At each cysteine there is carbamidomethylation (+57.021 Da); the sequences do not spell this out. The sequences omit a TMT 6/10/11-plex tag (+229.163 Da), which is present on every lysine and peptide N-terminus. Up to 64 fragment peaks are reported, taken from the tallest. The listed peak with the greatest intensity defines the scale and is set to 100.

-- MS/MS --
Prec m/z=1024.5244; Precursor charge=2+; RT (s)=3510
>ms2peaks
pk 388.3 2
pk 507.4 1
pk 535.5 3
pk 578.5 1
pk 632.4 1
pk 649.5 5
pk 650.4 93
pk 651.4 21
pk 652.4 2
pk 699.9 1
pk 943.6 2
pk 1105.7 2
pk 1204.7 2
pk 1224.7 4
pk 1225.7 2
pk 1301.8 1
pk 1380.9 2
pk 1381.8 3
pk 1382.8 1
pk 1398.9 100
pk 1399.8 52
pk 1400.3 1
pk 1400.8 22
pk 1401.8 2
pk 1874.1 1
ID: SAFDPPNFPICLLGN(deam)R
Conf.: 80%
Could also be: other (20%)
Matched peaks: b2+ at 388.3, a3+ at 507.4, b3+ at 535.5, b4-H2O+ at 632.4, b4+ at 650.4, y8+ at 943.6, b8+ at 1105.7, y10+ at 1204.7, y11+ at 1301.8, y12-H2O+ at 1380.9, y12-NH3+ at 1381.8, y12-NH3+ isotope at 1382.8, y12+ at 1398.9, y12+ isotope at 1399.8, b15+ at 1874.1

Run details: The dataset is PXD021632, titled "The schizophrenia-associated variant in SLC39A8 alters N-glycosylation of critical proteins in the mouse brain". This one is from Mus musculus. The proteins underwent trypsin digestion. Fragmentation by CID; spectra measured on Orbitrap Fusion Lumos. Low-resolution MS/MS; allow 0.5 m/z on fragment masses.